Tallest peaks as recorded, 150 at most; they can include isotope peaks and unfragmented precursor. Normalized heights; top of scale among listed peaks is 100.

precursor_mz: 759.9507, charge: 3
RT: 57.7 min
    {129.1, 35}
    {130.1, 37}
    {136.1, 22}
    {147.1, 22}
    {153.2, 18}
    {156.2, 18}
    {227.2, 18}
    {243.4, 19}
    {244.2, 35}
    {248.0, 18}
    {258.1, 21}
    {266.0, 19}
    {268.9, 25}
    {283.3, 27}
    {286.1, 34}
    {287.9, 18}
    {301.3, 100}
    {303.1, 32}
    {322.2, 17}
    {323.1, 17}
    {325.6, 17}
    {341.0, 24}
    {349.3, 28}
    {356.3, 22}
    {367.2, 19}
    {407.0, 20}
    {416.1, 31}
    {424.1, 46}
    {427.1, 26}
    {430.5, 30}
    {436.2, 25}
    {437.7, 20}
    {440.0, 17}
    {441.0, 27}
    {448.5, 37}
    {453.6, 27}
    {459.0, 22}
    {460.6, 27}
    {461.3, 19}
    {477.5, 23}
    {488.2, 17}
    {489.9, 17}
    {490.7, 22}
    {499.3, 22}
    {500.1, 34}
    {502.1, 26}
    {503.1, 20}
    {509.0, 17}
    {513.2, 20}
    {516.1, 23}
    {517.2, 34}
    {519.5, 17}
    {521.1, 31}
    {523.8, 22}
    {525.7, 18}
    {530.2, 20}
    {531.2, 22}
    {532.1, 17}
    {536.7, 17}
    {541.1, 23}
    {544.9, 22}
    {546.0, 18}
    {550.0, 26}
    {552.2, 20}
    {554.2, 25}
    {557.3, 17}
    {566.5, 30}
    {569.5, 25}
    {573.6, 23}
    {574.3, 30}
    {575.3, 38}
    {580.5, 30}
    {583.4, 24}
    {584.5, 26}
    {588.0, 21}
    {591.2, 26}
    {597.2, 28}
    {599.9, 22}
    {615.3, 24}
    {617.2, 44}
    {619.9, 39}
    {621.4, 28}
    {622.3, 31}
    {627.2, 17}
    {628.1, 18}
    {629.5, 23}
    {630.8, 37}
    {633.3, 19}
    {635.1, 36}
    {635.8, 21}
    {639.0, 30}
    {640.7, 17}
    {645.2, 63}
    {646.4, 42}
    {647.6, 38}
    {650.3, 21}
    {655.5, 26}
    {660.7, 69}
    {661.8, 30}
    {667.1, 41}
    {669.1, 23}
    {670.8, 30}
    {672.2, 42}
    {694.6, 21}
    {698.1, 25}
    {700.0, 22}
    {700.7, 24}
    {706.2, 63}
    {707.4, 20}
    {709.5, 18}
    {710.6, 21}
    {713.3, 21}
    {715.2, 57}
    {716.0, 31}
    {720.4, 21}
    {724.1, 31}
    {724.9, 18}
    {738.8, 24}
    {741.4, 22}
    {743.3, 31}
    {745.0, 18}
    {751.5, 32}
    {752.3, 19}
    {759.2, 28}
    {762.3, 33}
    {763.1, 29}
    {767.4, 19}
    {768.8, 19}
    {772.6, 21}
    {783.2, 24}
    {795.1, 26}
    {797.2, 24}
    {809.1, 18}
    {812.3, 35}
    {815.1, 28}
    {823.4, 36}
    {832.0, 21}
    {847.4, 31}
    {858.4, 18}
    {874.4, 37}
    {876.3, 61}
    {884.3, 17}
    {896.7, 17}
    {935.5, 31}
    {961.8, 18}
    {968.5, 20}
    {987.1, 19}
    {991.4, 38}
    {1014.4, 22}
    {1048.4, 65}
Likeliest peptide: SRGS[Phospho]FGASNNGDGDDDDDDGPK
Conf.: low
Lower-ranked matches: S[Phospho]RGSFGASNNGDGDDDDDDGPK (low)
Protein match: DNA repair protein XRS2 (XRS2, P33301); Position in protein: 825-846; Organism: Saccharomyces cerevisiae
Peak identities, assuming the first:
| m/z | ion |
|---|---|
| 301.3 | y3 or b3 |
| 1048.4 | y10 |
| 876.3 | y8 |
| 646.4 | y6 |
| 991.4 | y9 |
| 874.4 | b17 2+ |
| 244.2 | y2 or b2 |
| 574.3 | b6-H3PO4 |
| 615.3 | b5 |
| 531.2 | y5 |
| 147.1 | y1 |
| 227.2 | b2-NH3 or y2-NH3 |
| 858.4 | y8-H2O |
| 724.9 | y14 2+ |

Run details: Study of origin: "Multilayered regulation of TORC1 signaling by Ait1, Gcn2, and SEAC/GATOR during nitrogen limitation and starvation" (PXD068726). In terms of species, the sample is from Saccharomyces cerevisiae. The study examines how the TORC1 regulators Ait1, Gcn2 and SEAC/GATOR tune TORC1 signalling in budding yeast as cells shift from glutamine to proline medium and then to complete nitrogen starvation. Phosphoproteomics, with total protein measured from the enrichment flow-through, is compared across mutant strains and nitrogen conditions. The proteins had been digested by trypsin. The measurements were made on Orbitrap Fusion Lumos. The fragment scans are low resolution (about ±0.5 m/z).